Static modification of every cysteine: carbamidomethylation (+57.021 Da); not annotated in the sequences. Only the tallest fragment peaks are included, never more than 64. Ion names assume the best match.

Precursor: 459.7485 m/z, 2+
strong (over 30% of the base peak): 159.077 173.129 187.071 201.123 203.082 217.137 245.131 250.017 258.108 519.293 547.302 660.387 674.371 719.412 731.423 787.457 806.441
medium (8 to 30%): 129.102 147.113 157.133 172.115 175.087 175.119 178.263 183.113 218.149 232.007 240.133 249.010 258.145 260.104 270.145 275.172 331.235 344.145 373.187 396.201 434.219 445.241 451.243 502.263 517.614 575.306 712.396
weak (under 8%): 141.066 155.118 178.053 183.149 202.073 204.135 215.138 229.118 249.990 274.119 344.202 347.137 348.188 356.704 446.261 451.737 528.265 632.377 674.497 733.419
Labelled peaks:
* 129.102 = y1-18
* 147.113 = y1
* 201.123 = y2-17
* 217.137 = a2
* 218.149 = y2
* 245.131 = b2
* 331.235 = y3
* 344.145 = internal VED
* 344.202 = b3
* 446.261 = y4
* 451.243 = p-17^2
* 575.306 = y5
* 674.371 = y6
* 787.457 = y7
Sequences that fit:
- MLVEDIAK | probable
- DAALLCVR selected as M+1 | outside chance
Different peptides fit this precursor.
PTMs: none
Calculated mass: 917.4892 Da
Precursor mass error: -7.3 ppm
Explained intensity: 30%
Cleavages seen: 7 of 7
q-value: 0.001
Protein match: Glutathione hydrolase 5 proenzyme (Ggt5, Q9Z2A9)
Position in protein: 243-250
Protein's organism: Mus musculus
Order taken from the database: none

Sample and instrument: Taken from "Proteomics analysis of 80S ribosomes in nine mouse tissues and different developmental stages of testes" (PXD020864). The sample material stems from Mus musculus. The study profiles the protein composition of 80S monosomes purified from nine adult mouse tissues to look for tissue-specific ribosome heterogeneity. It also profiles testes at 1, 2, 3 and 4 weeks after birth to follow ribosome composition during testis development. Recorded for this sample: material: kidney; time: adult; extract: 80S ribosome (monosome) proteins. Digestion of the proteins employed trypsin. Acquisition: HCD on Orbitrap Fusion Lumos.